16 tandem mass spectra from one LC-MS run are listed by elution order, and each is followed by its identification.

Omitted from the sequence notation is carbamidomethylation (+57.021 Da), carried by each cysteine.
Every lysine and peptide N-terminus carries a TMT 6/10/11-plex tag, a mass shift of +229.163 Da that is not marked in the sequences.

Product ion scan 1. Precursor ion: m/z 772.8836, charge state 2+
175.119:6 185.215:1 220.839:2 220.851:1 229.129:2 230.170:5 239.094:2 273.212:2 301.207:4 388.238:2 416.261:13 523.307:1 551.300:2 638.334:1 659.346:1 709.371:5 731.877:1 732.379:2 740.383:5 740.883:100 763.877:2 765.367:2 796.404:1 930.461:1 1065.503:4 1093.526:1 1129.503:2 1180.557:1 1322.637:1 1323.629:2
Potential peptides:
1. ASYSASM[Oxidation]ADAVAR: 99%
Calculated mass: 1543.7503 Da | Error: +1.5 ppm | Bonds covered: 8 of 12 | From protein: Glycine betaine/L-proline ABC transporter substrate-binding protein ProX (proX, A0A6P1ZF96) | Order taken from the database: M7-D9, A10-A12
Annotation: y(1) at 175.12, y(2)-NH3 at 229.13, intact tag at 230.17, a(1) at 273.21, b(1) at 301.21, b(2) at 388.24, y(4) at 416.26, a(3) at 523.31, b(3) at 551.30, b(4) at 638.33, b(5) at 709.37, precursor-CH4SO++ at 740.88, precursor-H2O++ at 763.88, b(6) at 796.40, y(10)-CH4SO at 930.46, b(9)-CH4SO at 1065.50, y(11)-CH4SO at 1093.53, b(9) at 1129.50, y(12)-CH4SO at 1180.56

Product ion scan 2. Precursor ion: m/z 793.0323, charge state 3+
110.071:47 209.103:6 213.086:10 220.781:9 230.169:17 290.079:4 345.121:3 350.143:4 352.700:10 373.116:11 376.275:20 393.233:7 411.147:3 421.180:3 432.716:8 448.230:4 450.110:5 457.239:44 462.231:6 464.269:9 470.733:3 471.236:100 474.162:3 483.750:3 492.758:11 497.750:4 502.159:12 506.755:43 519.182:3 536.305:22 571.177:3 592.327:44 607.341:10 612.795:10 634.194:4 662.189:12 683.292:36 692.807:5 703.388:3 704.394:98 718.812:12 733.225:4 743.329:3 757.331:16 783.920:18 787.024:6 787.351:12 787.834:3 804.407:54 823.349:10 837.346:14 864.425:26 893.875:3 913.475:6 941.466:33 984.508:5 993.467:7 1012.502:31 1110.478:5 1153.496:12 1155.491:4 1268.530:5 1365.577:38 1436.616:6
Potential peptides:
1. YAQPDHAPDCECPACK: 99%
Calculated mass: 2376.0703 Da | Error: +2.0 ppm | Bonds covered: 14 of 15 | From protein: GAK system XXXCH domain-containing protein (DQK91_12515, A0A6P1ZH89) | Order taken from the database: P4-D5
Annotation: imm H at 110.07, internal HA at 209.10, internal PD at 213.09, intact tag at 230.17, internal CE at 290.08, internal PDH at 350.14, y(4)++ at 352.70, internal PDC at 373.12, y(1) at 376.28, b(1) at 393.23, internal PDHA at 421.18, y(5)++ at 432.72, internal CEC at 450.11, b(6)-H2O++ at 462.23, b(2) at 464.27, b(6)++ at 471.24, b(7)-H2O++ at 497.75, internal PDCE at 502.16, b(7)++ at 506.76, y(2) at 536.31, b(3) at 592.33, y(3) at 607.34, b(9)++ at 612.80, internal PDCEC at 662.19, y(9)++ at 683.29, b(10)++ at 692.81, y(4) at 704.39, y(10)++ at 718.81, b(11)++ at 757.33, precursor-H2O+++ at 787.02, b(5) at 804.41, b(12)++ at 837.35, y(5) at 864.43, a(6) at 913.48, b(6) at 941.47, a(7) at 984.51, y(6) at 993.47, b(7) at 1012.50, y(7) at 1153.50, y(8) at 1268.53, y(9) at 1365.58, y(10) at 1436.62

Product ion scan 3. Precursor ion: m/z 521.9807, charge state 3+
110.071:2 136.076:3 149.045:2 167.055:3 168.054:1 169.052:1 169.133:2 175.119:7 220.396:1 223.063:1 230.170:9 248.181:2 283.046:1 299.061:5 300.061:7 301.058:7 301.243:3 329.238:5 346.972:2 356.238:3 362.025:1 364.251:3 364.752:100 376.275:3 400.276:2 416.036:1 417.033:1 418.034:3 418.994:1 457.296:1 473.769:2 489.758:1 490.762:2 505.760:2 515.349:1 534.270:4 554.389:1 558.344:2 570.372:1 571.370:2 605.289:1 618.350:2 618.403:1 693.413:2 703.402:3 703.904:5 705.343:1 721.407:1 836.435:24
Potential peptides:
1. VAGTYDPVKR: 99%
Calculated mass: 1562.9186 Da | Error: +1.1 ppm | Bonds covered: 7 of 9 | Order taken from the database: P7-K9
Annotation: imm Y at 136.08, y(1) at 175.12, intact tag at 230.17, a(1) at 301.24, b(1) at 329.24, y(4)-NH3++ at 356.24, y(4)++ at 364.75, b(2) at 400.28, b(3) at 457.30, y(2)-NH3 at 515.35, internal PVK at 554.39, b(4) at 558.34, y(9)++ at 618.35, a(5) at 693.41, b(5)-H2O at 703.40, b(5) at 721.41, b(6) at 836.44

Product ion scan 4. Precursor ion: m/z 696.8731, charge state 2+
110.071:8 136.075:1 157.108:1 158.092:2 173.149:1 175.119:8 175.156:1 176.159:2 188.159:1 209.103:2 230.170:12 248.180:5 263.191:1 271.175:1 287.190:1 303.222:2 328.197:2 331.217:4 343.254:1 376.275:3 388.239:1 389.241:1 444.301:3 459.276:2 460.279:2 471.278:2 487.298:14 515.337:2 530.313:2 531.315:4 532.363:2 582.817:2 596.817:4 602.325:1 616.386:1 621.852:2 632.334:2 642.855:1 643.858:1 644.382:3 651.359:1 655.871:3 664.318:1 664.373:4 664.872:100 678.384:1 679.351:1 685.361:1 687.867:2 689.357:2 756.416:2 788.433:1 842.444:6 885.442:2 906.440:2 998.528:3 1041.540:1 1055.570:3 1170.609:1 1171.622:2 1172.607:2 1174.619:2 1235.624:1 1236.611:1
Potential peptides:
1. TLAEM[Oxidation]DAAGLR: 99%
Calculated mass: 1391.7282 Da | Error: +2.5 ppm | Bonds covered: 7 of 10 | From protein: Probable endonuclease 4 (nfo, A0ABX6NF91) | Order taken from the database: A7-L10
Annotation: y(1)-H2O at 157.11, y(1)-NH3 at 158.09, y(1) at 175.12, intact tag at 230.17, y(2)-NH3 at 271.18, a(1) at 303.22, y(3)-NH3 at 328.20, b(1) at 331.22, b(2) at 444.30, y(5) at 487.30, b(3) at 515.34, y(6) at 602.33, a(4) at 616.39, b(4) at 644.38, precursor-CH4SO++ at 664.87, y(7)-CH4SO at 685.36, precursor-H2O++ at 687.87, b(6)-CH4SO at 842.44, y(9)-CH4SO at 885.44, b(6) at 906.44, y(10)-CH4SO at 998.53, b(9)-CH4SO at 1041.54

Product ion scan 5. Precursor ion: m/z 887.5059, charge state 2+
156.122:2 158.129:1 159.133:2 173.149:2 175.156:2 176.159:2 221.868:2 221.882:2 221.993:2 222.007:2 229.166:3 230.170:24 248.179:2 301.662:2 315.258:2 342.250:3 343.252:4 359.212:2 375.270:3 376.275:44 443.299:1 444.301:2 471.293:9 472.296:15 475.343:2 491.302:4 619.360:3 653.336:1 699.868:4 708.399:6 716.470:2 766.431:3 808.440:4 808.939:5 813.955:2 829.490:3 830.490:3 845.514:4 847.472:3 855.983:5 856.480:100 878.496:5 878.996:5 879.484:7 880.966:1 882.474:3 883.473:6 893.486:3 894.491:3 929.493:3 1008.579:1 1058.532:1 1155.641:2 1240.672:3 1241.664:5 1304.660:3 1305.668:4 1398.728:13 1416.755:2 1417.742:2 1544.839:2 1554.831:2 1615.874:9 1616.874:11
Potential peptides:
1. EKEYFQDK: 99%
Calculated mass: 1772.9917 Da | Error: +3.1 ppm | Bonds covered: 7 of 7 | From protein: RNA polymerase factor sigma-54 (rpoN, A0A6P1ZBH7) | Order taken from the database: none
Annotation: intact tag at 230.17, b(1) at 359.21, y(1) at 376.28, y(2) at 491.30, y(3) at 619.36, b(7)++ at 699.87, y(7)++ at 708.40, b(2) at 716.47, y(4) at 766.43, b(3) at 845.51, precursor-H2O++ at 878.50, precursor-NH3++ at 879.00, y(5) at 929.49, b(4) at 1008.58, y(6) at 1058.53, b(5) at 1155.64, b(7) at 1398.73

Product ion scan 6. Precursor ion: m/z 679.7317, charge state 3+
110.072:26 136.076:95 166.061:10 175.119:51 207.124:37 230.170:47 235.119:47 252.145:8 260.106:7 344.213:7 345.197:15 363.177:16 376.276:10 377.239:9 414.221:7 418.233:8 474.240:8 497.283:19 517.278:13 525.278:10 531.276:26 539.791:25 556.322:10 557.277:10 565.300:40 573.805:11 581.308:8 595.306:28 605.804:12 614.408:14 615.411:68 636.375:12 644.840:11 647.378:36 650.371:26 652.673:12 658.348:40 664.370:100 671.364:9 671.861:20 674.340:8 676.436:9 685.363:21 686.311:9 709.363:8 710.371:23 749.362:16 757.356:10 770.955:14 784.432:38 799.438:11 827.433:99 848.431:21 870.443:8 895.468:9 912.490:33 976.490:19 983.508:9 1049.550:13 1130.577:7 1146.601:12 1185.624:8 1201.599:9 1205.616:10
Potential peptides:
1. DEPDAIVLTKPPQR: 90%
Calculated mass: 2036.1672 Da | Error: +3.0 ppm | Bonds covered: 7 of 13 | Order taken from the database: P3-D4, V7-K10, P11-Q13
Annotation: y(1) at 175.12, intact tag at 230.17, b(1) at 345.20, b(2) at 474.24, y(4) at 497.28, y(10)++ at 676.44, b(5) at 757.36, b(10)++ at 770.96, b(6) at 870.44
Probable second peptide in the scan: GMFVYPHQVEQVM[Oxidation]AR/3 at m/z 679.68, with b(2) at 418.23, b(3) at 565.30, b(4) at 664.37, y(6) at 749.36, b(5) at 827.43, y(7) at 848.43, y(8) at 976.49

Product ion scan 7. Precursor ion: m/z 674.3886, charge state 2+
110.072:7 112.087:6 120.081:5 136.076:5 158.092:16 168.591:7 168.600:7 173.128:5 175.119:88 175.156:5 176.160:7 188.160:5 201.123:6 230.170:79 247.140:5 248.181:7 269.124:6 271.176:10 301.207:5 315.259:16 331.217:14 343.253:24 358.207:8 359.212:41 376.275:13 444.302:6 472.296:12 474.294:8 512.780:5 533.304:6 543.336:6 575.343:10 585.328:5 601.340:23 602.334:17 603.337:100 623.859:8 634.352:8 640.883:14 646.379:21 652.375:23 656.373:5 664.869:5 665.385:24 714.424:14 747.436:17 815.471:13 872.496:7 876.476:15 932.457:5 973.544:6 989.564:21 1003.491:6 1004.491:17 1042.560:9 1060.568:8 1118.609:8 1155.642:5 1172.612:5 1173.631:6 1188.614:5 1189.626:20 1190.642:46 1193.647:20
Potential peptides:
1. EIELTGTSLR: 99%
Calculated mass: 1346.7608 Da | Error: +1.3 ppm | Bonds covered: 9 of 9 | From protein: Peptide transporter (DQK91_08420, A0A6P1ZLG3) | Order taken from the database: none
Annotation: imm R-NH3 at 112.09, y(1)-NH3 at 158.09, y(1) at 175.12, intact tag at 230.17, y(2)-NH3 at 271.18, a(1) at 331.22, y(3)-NH3 at 358.21, b(1) at 359.21, a(2) at 444.30, b(2) at 472.30, y(5) at 533.30, b(3) at 601.34, y(6) at 634.35, precursor-H2O++ at 665.39, b(4) at 714.42, y(7) at 747.44, b(5) at 815.47, b(6) at 872.50, y(8) at 876.48, b(7) at 973.54, y(9) at 989.56, b(8)-H2O at 1042.56, b(8) at 1060.57, b(9)-H2O at 1155.64

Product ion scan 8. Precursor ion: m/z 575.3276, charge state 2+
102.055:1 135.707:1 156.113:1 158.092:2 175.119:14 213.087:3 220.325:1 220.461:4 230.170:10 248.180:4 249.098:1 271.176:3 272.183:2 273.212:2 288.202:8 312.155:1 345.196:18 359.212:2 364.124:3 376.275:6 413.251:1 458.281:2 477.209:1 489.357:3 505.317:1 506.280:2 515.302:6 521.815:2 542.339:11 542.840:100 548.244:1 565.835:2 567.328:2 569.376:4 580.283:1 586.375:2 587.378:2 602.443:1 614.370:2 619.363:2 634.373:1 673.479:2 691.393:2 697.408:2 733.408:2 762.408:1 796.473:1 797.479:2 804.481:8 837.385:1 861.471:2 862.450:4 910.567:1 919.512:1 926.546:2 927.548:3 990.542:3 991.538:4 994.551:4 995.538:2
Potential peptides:
1. EFINELR: 90%
Calculated mass: 1148.6393 Da | Error: +1.2 ppm | Bonds covered: 6 of 6 | From protein: Heterodisulfide reductase subunit E (DQK91_02320, A0A6P1ZQN0) | Order taken from the database: none
Annotation: imm E at 102.06, y(1)-NH3 at 158.09, y(1) at 175.12, intact tag at 230.17, y(2)-NH3 at 271.18, y(2) at 288.20, b(1) at 359.21, b(2) at 506.28, b(3) at 619.36, b(4) at 733.41, b(5) at 862.45

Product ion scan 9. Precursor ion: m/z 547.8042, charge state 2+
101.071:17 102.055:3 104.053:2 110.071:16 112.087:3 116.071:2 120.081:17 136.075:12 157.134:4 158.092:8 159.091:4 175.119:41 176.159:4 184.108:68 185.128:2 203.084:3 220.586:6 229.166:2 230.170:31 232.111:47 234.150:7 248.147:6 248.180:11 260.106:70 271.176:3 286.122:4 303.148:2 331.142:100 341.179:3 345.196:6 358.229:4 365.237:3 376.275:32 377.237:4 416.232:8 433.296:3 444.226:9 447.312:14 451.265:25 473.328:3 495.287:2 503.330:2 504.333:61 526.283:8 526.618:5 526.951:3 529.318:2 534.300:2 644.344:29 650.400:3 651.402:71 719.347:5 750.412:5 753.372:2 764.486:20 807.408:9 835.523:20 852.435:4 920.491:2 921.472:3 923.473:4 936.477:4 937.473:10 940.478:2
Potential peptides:
1. DALDYLR: 99%
Calculated mass: 1093.5971 Da | Error: -2.9 ppm | Bonds covered: 6 of 6 | Order taken from the database: none
Annotation: imm R-NH3 at 112.09, imm Y at 136.08, y(1)-NH3 at 158.09, y(1) at 175.12, intact tag at 230.17, y(2)-NH3 at 271.18, b(1) at 345.20, b(2) at 416.23, y(3) at 451.27, b(3) at 529.32, b(4) at 644.34, y(6) at 750.41, b(5) at 807.41, b(6) at 920.49

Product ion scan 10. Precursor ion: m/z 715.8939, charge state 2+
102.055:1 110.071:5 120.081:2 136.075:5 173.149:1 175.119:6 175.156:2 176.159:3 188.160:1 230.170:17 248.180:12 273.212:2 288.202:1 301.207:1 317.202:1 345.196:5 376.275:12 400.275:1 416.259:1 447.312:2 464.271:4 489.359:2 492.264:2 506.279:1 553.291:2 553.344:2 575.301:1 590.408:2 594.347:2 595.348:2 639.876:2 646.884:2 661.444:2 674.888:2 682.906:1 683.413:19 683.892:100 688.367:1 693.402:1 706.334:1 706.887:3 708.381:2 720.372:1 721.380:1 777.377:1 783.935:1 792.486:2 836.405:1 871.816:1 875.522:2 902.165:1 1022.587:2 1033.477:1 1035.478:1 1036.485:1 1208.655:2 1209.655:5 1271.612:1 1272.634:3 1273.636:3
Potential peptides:
1. DFM[Oxidation]MATLK: 85%
2. DFMM[Oxidation]ATLK: 5%
Same sequence; the site is what is uncertain.
Calculated mass: 1429.7715 Da | Error: +1.2 ppm | Bonds covered: 7 of 7 | From protein: ABC transporter substrate-binding protein (DQK91_15525, A0A6P1ZGX9) | Order taken from the database: none
Annotation for the leading candidate: imm F at 120.08, intact tag at 230.17, a(1) at 317.20, b(1) at 345.20, y(1) at 376.28, a(2) at 464.27, y(2) at 489.36, b(2) at 492.26, b(3)-CH4SO at 575.30, y(3) at 590.41, y(4) at 661.44, precursor-CH4SO++ at 683.89, precursor-H2O++ at 706.89, b(5)-CH4SO at 777.38, y(5) at 792.49, y(6)-CH4SO at 875.52, y(7)-CH4SO at 1022.59

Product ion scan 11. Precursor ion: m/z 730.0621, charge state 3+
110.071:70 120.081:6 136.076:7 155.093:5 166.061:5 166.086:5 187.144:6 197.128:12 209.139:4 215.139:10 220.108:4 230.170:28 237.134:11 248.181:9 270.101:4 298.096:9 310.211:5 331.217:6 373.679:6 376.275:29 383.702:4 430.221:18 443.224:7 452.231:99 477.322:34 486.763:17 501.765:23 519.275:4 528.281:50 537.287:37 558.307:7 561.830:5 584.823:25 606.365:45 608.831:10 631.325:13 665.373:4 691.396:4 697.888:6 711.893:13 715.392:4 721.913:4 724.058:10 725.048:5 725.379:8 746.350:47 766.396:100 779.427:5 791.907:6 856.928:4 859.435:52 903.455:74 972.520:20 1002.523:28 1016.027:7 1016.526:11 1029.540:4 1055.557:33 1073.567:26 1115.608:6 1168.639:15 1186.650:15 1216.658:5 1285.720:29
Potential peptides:
1. TANDDLLTIVHCETK: 99%
Calculated mass: 2187.1611 Da | Error: +1.5 ppm | Bonds covered: 12 of 14 | From protein: HpcH/HpaI aldolase/citrate lyase domain-containing protein (DQK91_15300, A0A6P1ZD32) | Order taken from the database: A2-D4
Annotation: imm H at 110.07, internal LT-CO at 187.14, internal LT-H2O at 197.13, internal VH-CO at 209.14, internal LT at 215.14, intact tag at 230.17, internal VH at 237.13, internal HC-CO at 270.10, internal HC at 298.10, b(1) at 331.22, y(1) at 376.28, y(4)++ at 383.70, y(5)-H2O++ at 443.22, y(5)++ at 452.23, y(2) at 477.32, y(6)++ at 501.77, y(7)++ at 558.31, y(3) at 606.37, y(8)++ at 608.83, b(4) at 631.33, y(9)++ at 665.37, b(11)++ at 711.89, y(10)++ at 721.91, precursor-H2O+++ at 724.06, b(5) at 746.35, y(4) at 766.40, y(11)++ at 779.43, b(12)++ at 791.91, b(6) at 859.44, y(5) at 903.46, b(7) at 972.52, y(6) at 1002.52, b(8)-H2O at 1055.56, b(8) at 1073.57, y(7) at 1115.61, b(9)-H2O at 1168.64, b(9) at 1186.65, y(8) at 1216.66, b(10) at 1285.72

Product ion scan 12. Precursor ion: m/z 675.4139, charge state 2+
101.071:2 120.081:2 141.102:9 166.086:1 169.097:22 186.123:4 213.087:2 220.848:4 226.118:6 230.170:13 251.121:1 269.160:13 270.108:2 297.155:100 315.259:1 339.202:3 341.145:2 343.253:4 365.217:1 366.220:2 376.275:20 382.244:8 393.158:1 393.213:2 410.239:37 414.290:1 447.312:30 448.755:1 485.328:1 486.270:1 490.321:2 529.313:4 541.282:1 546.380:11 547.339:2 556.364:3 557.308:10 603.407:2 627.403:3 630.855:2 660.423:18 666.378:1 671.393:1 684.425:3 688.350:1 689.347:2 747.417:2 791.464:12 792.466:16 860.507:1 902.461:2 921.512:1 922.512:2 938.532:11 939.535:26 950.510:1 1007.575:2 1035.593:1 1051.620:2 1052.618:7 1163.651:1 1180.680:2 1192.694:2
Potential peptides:
1. IFLAEGNK: 90%
Calculated mass: 1348.8120 Da | Error: +0.9 ppm | Bonds covered: 6 of 7 | From protein: PEP-CTERM system TPR-repeat protein PrsT (prsT, A0A6P1ZFK3) | Order taken from the database: A4-E5
Annotation: imm F at 120.08, intact tag at 230.17, a(1) at 315.26, b(1) at 343.25, y(1) at 376.28, b(2) at 490.32, y(3) at 547.34, b(3) at 603.41, y(5) at 747.42, b(6) at 860.51, y(7) at 1007.58

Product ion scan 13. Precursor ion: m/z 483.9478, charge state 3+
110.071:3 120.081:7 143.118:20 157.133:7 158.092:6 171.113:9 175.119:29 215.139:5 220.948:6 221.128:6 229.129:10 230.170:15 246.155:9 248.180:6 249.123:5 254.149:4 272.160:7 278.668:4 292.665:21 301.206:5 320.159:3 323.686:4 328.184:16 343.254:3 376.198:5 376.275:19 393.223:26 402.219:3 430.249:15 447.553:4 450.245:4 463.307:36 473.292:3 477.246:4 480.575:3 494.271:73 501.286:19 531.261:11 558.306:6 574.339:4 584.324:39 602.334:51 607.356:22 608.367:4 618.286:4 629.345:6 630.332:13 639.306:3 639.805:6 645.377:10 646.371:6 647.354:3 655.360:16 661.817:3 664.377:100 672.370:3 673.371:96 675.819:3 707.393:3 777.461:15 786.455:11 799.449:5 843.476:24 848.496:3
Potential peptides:
1. AEATALGITFAR: 99%
Calculated mass: 1448.8190 Da | Error: +1.8 ppm | Bonds covered: 11 of 11 | From protein: Probable cytosol aminopeptidase (pepA, A0ABX6NJZ2) | Order taken from the database: none
Annotation: imm F at 120.08, internal LG-CO at 143.12, y(1)-NH3 at 158.09, internal LG at 171.11, y(1) at 175.12, internal IT at 215.14, internal TF-CO at 221.13, y(2)-NH3 at 229.13, intact tag at 230.17, y(2) at 246.16, internal TF at 249.12, internal GIT-H2O at 254.15, internal GIT at 272.16, b(1) at 301.21, internal TFA at 320.16, y(6)-H2O++ at 323.69, y(3)-NH3 at 376.20, y(3) at 393.22, b(2) at 430.25, a(3) at 473.29, y(4)-NH3 at 477.25, y(4) at 494.27, b(3) at 501.29, a(4) at 574.34, b(4)-H2O at 584.32, b(4) at 602.33, y(5) at 607.36, a(5) at 645.38, y(6)-H2O at 646.37, y(6)-NH3 at 647.35, b(5)-H2O at 655.36, y(6) at 664.38, b(5) at 673.37, y(7) at 777.46, b(6) at 786.46, b(7) at 843.48, y(8) at 848.50

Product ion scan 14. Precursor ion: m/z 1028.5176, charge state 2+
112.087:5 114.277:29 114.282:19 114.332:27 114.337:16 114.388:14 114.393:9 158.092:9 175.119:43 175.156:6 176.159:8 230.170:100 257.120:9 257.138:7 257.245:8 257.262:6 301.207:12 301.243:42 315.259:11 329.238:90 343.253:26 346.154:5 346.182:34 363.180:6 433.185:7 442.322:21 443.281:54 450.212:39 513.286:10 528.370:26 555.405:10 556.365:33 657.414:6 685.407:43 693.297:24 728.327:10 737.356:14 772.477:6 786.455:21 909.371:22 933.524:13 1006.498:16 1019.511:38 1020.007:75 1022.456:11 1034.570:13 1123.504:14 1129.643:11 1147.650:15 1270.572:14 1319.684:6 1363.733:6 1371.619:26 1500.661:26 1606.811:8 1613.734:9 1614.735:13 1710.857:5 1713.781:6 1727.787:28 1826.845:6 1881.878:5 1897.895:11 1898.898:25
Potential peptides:
1. VNIETFTISENESGMR: 99%
Calculated mass: 2055.0146 Da | Error: +3.0 ppm | Bonds covered: 12 of 15 | From protein: Ribosome hibernation promoting factor (raiA, A0A6P1ZEK0) | Order taken from the database: S9-E10, N11-E12, G14-M15
Annotation: imm R-NH3 at 112.09, y(1)-NH3 at 158.09, y(1) at 175.12, intact tag at 230.17, a(1) at 301.24, b(1) at 329.24, y(3)-NH3 at 346.15, y(3) at 363.18, y(4)-NH3 at 433.19, b(2) at 443.28, y(4) at 450.21, a(3) at 528.37, b(3) at 556.37, a(4) at 657.41, b(4) at 685.41, y(6) at 693.30, b(5) at 786.46, y(8) at 909.37, b(6) at 933.52, precursor-H2O++ at 1019.51, precursor-NH3++ at 1020.01, y(9) at 1022.46, b(7) at 1034.57, y(10) at 1123.50, b(8)-H2O at 1129.64, b(8) at 1147.65, y(11) at 1270.57, b(10) at 1363.73, y(12) at 1371.62, y(13) at 1500.66, b(12) at 1606.81, y(14) at 1613.73, y(14) 13C at 1614.74, y(15) at 1727.79

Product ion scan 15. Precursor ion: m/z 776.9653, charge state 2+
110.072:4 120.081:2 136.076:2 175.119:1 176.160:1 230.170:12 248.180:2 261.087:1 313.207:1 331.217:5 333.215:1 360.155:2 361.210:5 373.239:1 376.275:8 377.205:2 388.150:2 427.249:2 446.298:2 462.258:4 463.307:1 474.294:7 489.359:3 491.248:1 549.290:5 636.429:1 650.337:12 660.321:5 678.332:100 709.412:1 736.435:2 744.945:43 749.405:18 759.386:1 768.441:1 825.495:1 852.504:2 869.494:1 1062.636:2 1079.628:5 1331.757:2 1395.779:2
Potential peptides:
1. MLPIGTTFSK: 90%
Calculated mass: 1551.9100 Da | Error: +3.9 ppm | Bonds covered: 5 of 9 | Order taken from the database: P3-I4, G5-F8
Annotation: imm F at 120.08, intact tag at 230.17, a(1) at 333.22, b(1) at 361.21, y(1) at 376.28, a(2) at 446.30, y(2) at 463.31, b(2) at 474.29, precursor-NH3++ at 768.44, y(6) at 869.49, y(8) at 1079.63

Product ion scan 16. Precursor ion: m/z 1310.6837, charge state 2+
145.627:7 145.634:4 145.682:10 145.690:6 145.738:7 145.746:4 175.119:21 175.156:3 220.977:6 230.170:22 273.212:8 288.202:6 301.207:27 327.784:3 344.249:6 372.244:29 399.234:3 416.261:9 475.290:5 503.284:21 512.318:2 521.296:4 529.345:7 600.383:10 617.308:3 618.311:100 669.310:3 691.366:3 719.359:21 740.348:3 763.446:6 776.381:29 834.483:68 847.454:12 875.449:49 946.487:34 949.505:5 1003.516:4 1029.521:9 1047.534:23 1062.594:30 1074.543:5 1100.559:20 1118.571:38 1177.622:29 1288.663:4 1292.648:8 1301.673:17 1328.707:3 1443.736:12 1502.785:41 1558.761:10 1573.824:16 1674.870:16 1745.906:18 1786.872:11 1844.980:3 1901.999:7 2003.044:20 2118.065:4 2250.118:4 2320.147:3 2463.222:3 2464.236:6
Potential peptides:
1. AAMDTGVATAPIDDLDAYALQLR: 99%
Calculated mass: 2619.3417 Da | Error: +4.2 ppm | Bonds covered: 21 of 22 | From protein: Malate dehydrogenase (DQK91_21620, A0A6P1ZBZ7) | Order taken from the database: P11-I12
Annotation: y(1) at 175.12, intact tag at 230.17, a(1) at 273.21, y(2) at 288.20, b(1) at 301.21, a(2) at 344.25, b(2) at 372.24, y(3)-NH3 at 399.23, y(3) at 416.26, a(3) at 475.29, b(3) at 503.28, y(4)-NH3 at 512.32, y(4) at 529.35, y(5) at 600.38, b(4) at 618.31, internal PIDDLD at 669.31, a(5) at 691.37, b(5) at 719.36, y(6) at 763.45, b(6) at 776.38, y(7) at 834.48, a(7) at 847.45, b(7) at 875.45, b(8) at 946.49, y(8) at 949.51, b(9)-H2O at 1029.52, b(9) at 1047.53, y(9) at 1062.59, b(10)-H2O at 1100.56, b(10) at 1118.57, y(10) at 1177.62, y(11) at 1292.65, precursor-H2O++ at 1301.67, b(12) at 1328.71, b(13) at 1443.74, y(13) at 1502.79, b(14) at 1558.76, y(14) at 1573.82, y(15) at 1674.87, y(16) at 1745.91, b(16) at 1786.87, y(17) at 1844.98, y(18) at 1902.00, y(19) at 2003.04, y(20) at 2118.07, y(22) at 2320.15

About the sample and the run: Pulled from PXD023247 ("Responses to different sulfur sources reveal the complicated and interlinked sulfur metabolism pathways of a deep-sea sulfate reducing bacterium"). The sample is from Oceanidesulfovibrio marinus. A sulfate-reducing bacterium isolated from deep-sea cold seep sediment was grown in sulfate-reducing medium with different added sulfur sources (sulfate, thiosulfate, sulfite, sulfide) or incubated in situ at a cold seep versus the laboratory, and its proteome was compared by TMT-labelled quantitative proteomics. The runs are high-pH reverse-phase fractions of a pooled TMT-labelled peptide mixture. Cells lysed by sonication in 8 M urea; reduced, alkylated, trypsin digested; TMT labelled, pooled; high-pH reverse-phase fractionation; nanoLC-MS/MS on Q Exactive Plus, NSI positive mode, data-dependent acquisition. Sample conditions: run type: fraction series; strain: CS1; material: cells. Proteolysis: trypsin. Run on Q Exactive Plus, fragmented with HCD.